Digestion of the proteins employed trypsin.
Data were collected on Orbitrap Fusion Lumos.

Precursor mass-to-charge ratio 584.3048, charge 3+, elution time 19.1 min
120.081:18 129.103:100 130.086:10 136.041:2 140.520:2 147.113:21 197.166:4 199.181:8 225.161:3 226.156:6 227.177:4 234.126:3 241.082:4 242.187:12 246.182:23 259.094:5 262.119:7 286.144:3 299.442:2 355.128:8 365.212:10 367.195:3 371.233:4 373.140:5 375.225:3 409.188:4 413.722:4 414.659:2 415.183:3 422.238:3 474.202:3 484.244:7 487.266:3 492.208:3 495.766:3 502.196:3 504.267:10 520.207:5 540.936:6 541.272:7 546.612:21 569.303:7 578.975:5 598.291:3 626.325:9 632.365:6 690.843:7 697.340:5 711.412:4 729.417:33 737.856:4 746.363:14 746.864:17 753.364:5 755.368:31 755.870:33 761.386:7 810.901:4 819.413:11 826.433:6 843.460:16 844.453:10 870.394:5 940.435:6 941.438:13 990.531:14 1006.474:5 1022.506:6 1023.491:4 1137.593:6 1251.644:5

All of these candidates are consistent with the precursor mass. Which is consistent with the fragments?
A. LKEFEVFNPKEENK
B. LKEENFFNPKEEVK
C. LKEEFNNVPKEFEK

Candidate B. b and y ion matches: 7 for A, 23 for B and 11 for C.

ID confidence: confident, 99%
Annotated peaks: imm. F 120.081 | y1-H2O 129.103 | y1-NH3 130.086 | y1 147.113 | b2-NH3 225.161 | internal-PK 226.156 | internal-NF-CO 234.126 | internal-EE-H2O 241.082 | b2 242.187 | y2 246.182 | internal-EE 259.094 | internal-NF 262.119 | y6(2+) 365.212 | b3 371.233 | y3 375.225 | internal-NFF 409.188 | y7-NH3(2+) 413.722 | y7(2+) 422.238 | internal-PKEE 484.244 | internal-FNPK 487.266 | y8(2+) 495.766 | y4 504.267 | internal-EENF 520.207 | y13(3+) 546.612 | y9(2+) 569.303 | y10(2+) 626.325 | y5 632.365 | y11(2+) 690.843 | y6-H2O 711.412 | y6 729.417 | y12-H2O(2+) 746.363 | y12-H2O(2+)+i 746.864 | b12(2+) 753.364 | y12(2+) 755.368 | y12(2+)+i 755.870 | b6 761.386 | y13-NH3(2+) 810.901 | y13(2+) 819.413 | y7-NH3 826.433 | y7 843.460 | y8 990.531 | b8 1022.506 | y9 1137.593 | y10 1251.644